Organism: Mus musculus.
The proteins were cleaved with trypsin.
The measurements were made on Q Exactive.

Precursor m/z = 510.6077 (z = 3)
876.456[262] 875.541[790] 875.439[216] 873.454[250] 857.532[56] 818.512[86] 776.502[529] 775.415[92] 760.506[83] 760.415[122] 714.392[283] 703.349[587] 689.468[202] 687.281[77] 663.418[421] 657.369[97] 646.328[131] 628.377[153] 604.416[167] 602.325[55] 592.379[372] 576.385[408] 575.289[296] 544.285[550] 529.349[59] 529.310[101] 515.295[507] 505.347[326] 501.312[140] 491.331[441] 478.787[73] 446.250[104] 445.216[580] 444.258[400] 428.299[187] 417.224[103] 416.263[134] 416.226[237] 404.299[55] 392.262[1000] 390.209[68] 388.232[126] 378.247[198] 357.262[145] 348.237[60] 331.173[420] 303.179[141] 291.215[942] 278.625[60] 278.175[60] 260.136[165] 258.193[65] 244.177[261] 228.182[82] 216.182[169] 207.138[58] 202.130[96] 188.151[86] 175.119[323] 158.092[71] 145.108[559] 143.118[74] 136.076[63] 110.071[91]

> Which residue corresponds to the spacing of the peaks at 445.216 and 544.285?
The peaks are 99.069 apart, matching valine (V) with residue mass 99.068.

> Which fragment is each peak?
175.119: y1+ +R
390.209: y3+ +QS
575.289: y5+ +GQ
646.328: y6+ +A
703.349: y7+ +G
873.454: y9+ +GI
260.136: b1+ +[iTRAQ4plex]-D
445.216: b3+ +GQ
544.285: b4+ +V
657.369: b5+ +I
714.392: b6+ +G
158.092: y1-NH3+
417.224: a3+
145.108: cleaved tag

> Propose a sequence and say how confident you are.
[iTRAQ4plex]-DGQVIGIGAGQQSR
Conf.: 99%
Runners-up: none

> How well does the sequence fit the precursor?
Against the calculated m/z of 510.6099, the error is -4.4 ppm.

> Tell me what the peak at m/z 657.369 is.
m/z 657.369 = b5+; the first 5 residues (DGQVI), charge 1+.

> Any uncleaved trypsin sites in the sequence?
No missed cleavages.